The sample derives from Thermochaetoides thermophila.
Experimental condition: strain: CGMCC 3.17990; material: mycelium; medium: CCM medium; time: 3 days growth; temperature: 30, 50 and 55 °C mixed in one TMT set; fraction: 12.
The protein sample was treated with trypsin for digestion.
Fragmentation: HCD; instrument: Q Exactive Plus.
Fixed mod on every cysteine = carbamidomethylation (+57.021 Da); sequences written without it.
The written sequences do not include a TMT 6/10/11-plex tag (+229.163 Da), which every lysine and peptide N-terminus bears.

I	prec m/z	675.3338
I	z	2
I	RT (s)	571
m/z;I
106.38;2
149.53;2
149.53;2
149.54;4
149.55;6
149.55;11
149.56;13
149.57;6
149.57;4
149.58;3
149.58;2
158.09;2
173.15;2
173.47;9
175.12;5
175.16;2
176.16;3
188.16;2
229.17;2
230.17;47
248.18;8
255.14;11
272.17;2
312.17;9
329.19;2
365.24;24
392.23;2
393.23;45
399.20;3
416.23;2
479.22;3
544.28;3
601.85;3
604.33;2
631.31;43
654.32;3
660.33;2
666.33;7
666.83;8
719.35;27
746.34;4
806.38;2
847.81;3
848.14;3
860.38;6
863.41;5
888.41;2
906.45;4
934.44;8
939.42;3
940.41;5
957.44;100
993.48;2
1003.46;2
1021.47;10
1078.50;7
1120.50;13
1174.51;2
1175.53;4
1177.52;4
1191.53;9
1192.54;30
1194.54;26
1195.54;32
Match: YPNDSGASGPR, 0.99
PTMs: only the fixed ones | Explained intensity: 65% | From protein: Putative cell fusion protein (CTHT_0014600, G0S1S1) | Location: 447-457 | Organism: Chaetomium thermophilum | Measured neutral mass: 1348.653 Da
Fragment assignments:
ion	m/z
y1-NH3	158.09
y1	175.12
intact tag	230.17
y2-NH3	255.14
y2	272.17
y3-NH3	312.17
y3	329.19
a1	365.24
b1	393.23
y4-NH3	399.20
y4	416.23
y10(2+)	479.22
y6	544.28
b3	604.33
y7	631.31
parent-H2O(2+)	666.33
parent-NH3(2+)	666.83
b4	719.35
y8	746.34
b5	806.38
y9	860.38
b6	863.41
a7	906.45
b7	934.44
y10-H2O	939.42
y10-NH3	940.41
y10	957.44
a8	993.48
b8-H2O	1003.46
b8	1021.47
b9	1078.50